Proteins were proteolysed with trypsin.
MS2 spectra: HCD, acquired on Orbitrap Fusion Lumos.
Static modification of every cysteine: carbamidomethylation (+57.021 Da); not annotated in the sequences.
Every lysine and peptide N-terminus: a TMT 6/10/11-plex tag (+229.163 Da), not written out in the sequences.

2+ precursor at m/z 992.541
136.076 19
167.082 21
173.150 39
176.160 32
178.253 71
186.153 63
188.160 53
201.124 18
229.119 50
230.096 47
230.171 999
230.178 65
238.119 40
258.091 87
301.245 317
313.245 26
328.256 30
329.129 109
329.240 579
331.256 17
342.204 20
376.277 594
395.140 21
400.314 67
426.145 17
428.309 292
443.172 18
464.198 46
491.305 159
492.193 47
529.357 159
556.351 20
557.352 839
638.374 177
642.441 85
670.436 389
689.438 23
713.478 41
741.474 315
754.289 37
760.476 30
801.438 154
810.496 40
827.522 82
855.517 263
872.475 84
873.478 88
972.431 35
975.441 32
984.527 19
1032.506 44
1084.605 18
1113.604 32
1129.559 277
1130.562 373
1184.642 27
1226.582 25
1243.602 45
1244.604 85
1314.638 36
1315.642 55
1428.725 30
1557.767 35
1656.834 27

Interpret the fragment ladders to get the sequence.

The precursor sits at m/z 992.541 with charge 2+, so the neutral mass is 1983.067 Da.

Here is the y series, read from the C-terminus and starting from water plus a proton (19.018):
y1 376.277: +357.259 = K(+229.16)
y2 491.305: +115.028 = D
y3 638.374: +147.069 = F
y4 801.438: +163.064 = Y
y5 872.475: +71.037 = A
y6 1032.506: +160.031 = C(+57.02)
y7 1129.559: +97.053 = P
y8 1243.602: +114.043 = N
y9 1314.638: +71.036 = A
What remains between the final y ion and the whole peptide (MH+)? 669.44 = a gap (residues unknown)

For the b series, read from the N-terminus and start from a proton (1.007):
b1 329.240: +328.233 = V with the terminal +229.16
b2 428.309: +99.069 = V
b3 557.352: +129.043 = E
b4 670.436: +113.084 = L/I
b5 741.474: +71.038 = A
b6 855.517: +114.043 = N

Match = VVELANPCAYFDK, mass (calc.) = 1983.054 Da. Telling L from I takes more than these masses.

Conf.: confident
Peaks accounted for:
- 136.076: imm. Y
- 201.124: int(VE-CO)
- 229.119: int(VE)
- 230.096: int(PC-CO)
- 230.171: tag ion
- 258.091: int(PC)
- 301.245: a(1)
- 329.129: int(PCA)
- 329.240: b(1)
- 342.204: int(VEL)
- 376.277: y(1)
- 395.140: int(CAY)
- 400.314: a(2)
- 428.309: b(2)
- 443.172: int(ANPC)
- 491.305: y(2)
- 492.193: int(PCAY)
- 529.357: a(3)
- 557.352: b(3)
- 638.374: y(3)
- 642.441: a(4)
- 670.436: b(4)
- 713.478: a(5)
- 741.474: b(5)
- 754.289: int(PCAYFD)
- 801.438: y(4)
- 827.522: a(6)
- 855.517: b(6)
- 872.475: y(5)
- 873.478: y(5) 13C
- 1032.506: y(6)
- 1129.559: y(7)
- 1130.562: y(7) 13C
- 1226.582: y(8)-NH3
- 1243.602: y(8)
- 1314.638: y(9)
- 1315.642: y(9) 13C